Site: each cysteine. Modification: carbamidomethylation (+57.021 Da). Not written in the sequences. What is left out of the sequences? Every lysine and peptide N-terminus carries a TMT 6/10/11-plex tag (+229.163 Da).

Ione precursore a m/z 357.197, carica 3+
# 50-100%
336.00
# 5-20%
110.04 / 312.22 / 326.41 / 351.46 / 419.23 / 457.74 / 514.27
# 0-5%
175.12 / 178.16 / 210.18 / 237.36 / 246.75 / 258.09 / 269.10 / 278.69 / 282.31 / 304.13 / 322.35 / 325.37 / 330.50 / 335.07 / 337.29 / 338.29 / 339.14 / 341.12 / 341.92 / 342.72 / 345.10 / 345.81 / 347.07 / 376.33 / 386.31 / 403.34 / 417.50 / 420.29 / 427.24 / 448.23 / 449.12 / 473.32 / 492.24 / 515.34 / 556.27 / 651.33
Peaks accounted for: imm. H (110.04) | y1 (175.12) | y3++ (210.18) | y4++ (278.69) | b4++ (326.41) | precursor-H2O+++ (351.46) | b2 (386.31) | y3 (419.23) | y3 isotope (420.29) | b3 (514.27) | b3 isotope (515.34) | y4 (556.27) | b4 (651.33)
Best match: GVQHPM(+15.99)R (prob. 0.95)
Theoretical neutral mass: 1068.5701 Da
Matched intensity: 39%
Cleavages seen: 4 of 6
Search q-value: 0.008
Protein: Vacuolar protein sorting-associated protein 35 (PAPYR_12477, A0ABQ8U1U7)
Location: 153-159
Protein's organism: Paratrimastix pyriformis
Measured neutral mass: 1068.569 Da
Order taken from the database: G1-V2, P5-M6

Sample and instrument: organism=Paratrimastix pyriformis. Recorded for this sample: material: cells; tmt channels: differential centrifugation subcellular fractions (LOPIT). The proteins were cleaved with trypsin. Setup: Orbitrap Fusion, CID. Low-resolution MS/MS; allow 0.5 m/z on fragment masses.